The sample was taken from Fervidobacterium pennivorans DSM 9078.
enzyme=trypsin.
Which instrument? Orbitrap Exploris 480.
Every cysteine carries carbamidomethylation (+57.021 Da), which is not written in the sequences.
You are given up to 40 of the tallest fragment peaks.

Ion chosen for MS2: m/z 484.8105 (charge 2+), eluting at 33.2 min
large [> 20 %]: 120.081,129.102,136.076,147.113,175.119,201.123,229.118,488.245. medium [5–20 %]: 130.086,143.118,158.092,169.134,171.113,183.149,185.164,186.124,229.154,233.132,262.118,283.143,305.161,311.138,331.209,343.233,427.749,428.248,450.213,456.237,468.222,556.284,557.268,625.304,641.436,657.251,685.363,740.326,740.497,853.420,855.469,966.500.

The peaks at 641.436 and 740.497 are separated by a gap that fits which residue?
Gap of 99.061 observed, consistent with residue mass 99.068 for valine (V).

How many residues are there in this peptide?
9 residues long.

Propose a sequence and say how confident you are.
VEVAKVPVK - 98%

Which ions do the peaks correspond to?
y_1-H2O at 129.102, a_2 at 201.123, y_1 at 147.113, b_2 at 229.118, y_3 at 343.233, y_1-NH3 at 130.086, y_2-NH3 at 229.154, y_7 at 740.497, internal-EVAK at 428.248, y_6 at 641.436

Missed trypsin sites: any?
The count is 1, after K5.